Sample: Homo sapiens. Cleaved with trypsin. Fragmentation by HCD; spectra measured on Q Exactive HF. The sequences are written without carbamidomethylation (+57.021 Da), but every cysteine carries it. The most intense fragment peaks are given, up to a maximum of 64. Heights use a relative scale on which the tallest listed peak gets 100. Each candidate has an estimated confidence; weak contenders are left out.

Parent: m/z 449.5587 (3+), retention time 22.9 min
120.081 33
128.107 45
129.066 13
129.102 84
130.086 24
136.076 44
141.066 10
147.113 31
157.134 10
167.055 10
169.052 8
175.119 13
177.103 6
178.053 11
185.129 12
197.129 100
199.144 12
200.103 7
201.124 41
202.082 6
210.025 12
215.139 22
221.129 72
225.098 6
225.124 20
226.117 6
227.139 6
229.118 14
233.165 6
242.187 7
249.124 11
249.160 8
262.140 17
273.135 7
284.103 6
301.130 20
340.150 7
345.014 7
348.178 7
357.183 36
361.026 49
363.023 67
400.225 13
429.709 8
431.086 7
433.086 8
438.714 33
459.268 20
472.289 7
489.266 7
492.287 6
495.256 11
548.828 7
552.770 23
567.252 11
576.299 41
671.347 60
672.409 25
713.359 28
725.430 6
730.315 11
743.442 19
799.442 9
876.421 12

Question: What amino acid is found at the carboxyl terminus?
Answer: K, that is, lysine.

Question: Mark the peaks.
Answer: {"y1": 147.11, "y2": 262.14, "y4": 489.27, "y5": 576.30, "y6": 713.36, "y6 2+": 357.18, "y7": 876.42, "y7 2+": 438.71, "y8 2+": 495.26, "y9 2+": 552.77, "y1-H2O": 129.10, "y1-NH3": 130.09, "y6-H2O 2+": 348.18, "b2-H2O": 225.12, "b3-H2O": 340.15, "a2": 215.14, "immonium Y": 136.08}

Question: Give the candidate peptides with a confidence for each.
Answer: ELDLYHSNLDK (99%)

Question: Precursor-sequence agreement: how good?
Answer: The calculated m/z equals 449.5577; accordingly, the error equals +2.1 ppm.

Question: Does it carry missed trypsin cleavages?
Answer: No site was missed.

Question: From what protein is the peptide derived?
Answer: NACHT, LRR and PYD domains-containing protein 14 (NLRP14, Q86W24), residues 677 to 687.

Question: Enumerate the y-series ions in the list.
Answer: y1, y2, y4, y5, y6, y7, y8 and y9.